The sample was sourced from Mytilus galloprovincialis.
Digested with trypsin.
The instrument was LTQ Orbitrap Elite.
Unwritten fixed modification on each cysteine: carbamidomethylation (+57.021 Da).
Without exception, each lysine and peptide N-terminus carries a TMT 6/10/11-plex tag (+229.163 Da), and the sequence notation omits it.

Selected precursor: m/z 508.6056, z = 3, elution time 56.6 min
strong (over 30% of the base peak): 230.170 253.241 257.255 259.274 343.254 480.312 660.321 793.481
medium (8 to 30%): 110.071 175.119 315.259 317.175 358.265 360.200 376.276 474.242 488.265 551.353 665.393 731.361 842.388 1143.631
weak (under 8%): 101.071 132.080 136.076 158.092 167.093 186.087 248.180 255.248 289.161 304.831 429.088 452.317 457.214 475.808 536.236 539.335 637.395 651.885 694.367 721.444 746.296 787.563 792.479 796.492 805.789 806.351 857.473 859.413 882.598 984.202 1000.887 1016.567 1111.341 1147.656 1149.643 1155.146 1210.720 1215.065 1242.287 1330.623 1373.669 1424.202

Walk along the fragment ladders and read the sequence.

Precursor m/z 508.6056, charge 3+, neutral mass 1522.795 Da.

Reading from the C-terminal end, the y series starts at water plus a proton (19.018):
y1 175.119: +156.101 = R
y? 289.161: +114.042 = maybe N, or G + G
y? 360.200: +71.039 = A
y? 474.242: +114.042 = N
y? 660.321: +186.079 = W
y? 731.361: +71.040 = A
y? 859.413: +128.052 = Q
From the final y ion to the full peptide (MH+): 664.39 = an open gap

The b ions, taken from the N-terminus, build up from a proton (1.007):
b1 343.254: +342.247 = L/I with the terminal +229.16
b2 480.312: +137.058 = H
b3 551.353: +71.041 = A
b4 665.393: +114.040 = N

So far the sequence reads LHANQAWNA[gap 114.042]R, with masses in place of the unread parts. Mass does not tell L from I, so L stands for either.

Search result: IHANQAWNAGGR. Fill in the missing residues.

GG accounts for the 114.042 gap (calc. 114.043).
Its calculated mass is 1522.796 Da, and the precursor gives 1522.795.

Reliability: firm, 99%
Peak identities: 230.170 is tag ion; 660.321 is y6; 480.312 is b2; 343.254 is b1; 110.071 is imm(H); 731.361 is y7; 474.242 is y5; 665.393 is b4; 551.353 is b3; 175.119 is y1; 842.388 is y8-NH3; 315.259 is a1; 360.200 is y4; 186.087 is int(AGG); 101.071 is imm(Q); 637.395 is a4; 158.092 is y1-NH3; 452.317 is a2; 457.214 is y5-NH3; 289.161 is y3; 859.413 is y8